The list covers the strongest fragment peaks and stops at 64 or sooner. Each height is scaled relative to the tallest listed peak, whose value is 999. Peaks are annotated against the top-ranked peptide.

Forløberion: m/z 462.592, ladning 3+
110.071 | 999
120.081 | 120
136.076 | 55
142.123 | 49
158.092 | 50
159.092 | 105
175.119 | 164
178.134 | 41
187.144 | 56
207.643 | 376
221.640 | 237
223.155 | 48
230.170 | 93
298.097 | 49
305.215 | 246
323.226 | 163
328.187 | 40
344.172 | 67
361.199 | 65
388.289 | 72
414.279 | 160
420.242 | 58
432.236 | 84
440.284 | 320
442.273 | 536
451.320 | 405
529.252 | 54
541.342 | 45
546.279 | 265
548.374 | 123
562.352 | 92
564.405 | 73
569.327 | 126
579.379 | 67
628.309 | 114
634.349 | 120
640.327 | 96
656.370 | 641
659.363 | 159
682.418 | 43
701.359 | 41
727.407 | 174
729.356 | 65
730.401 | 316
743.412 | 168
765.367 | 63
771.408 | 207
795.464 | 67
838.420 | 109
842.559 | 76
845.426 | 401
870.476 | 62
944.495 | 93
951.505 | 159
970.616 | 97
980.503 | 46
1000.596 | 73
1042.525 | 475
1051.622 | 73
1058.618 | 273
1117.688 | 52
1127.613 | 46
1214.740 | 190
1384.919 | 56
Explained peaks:
- 175.119: y1
- 361.199: y2
- 432.236: y3
- 546.279: y4
- 659.363: y5
- 730.401: y6
- 845.426: y7
- 944.495: y8
- 442.273: b1
- 221.640: b1(2+)
- 541.342: b2
- 656.370: b3
- 727.407: b4
- 158.092: y1-NH3
- 344.172: y2-NH3
- 529.252: y4-NH3
- 414.279: a1
- 110.071: imm(H)
- 159.092: imm(W)
- 305.215: whole tag
Shortlist:
- (tmtpro)-HVDALNAWR (0.99)
Modifications: a TMTpro tag on the N-terminus; Formula: C56[13C]7H97N17[15N]2O16; Calculated monoisotopic mass: 1384.7536 Da; Matched intensity: 48%; Bonds covered: 8 of 8; Precursor neutral mass: 1384.754 Da; Order not shown by the fragments: none

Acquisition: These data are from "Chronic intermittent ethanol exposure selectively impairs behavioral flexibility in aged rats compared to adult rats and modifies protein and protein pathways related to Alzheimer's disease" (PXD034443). Taxonomy: Rattus norvegicus. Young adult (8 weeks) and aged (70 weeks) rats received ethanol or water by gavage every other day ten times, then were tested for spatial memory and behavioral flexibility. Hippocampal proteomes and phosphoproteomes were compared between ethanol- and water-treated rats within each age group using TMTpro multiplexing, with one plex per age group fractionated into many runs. Sample details: material: hippocampus; time: young adult (8 weeks old at start); tmt mix: ethanol gavage and water gavage rats; fraction: 4. Proteolysis was carried out with trypsin. Mass spectrometer used: Q Exactive HF.